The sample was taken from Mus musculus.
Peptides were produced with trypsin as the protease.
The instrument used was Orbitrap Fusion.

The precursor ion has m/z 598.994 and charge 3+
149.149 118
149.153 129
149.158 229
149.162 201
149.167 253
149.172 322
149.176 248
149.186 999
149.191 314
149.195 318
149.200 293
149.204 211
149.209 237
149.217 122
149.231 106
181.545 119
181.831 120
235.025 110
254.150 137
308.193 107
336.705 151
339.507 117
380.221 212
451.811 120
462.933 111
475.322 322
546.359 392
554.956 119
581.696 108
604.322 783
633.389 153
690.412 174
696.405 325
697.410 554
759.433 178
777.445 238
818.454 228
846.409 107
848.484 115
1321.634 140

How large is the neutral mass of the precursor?
(m/z − 1.00728) × 3 = 1793.960 Da.

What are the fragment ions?
604.322 -> y5, 818.454 -> y7 +TL, 475.322 -> b2 +(+304.21)-GL, 546.359 -> b3 +A, 633.389 -> b4 +S, 690.412 -> b5 +G, 777.445 -> b6 +S, 848.484 -> b7 +A, 759.433 -> b6-H2O

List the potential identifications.
(+304.21)-GLASGSAETLPANFR (firm)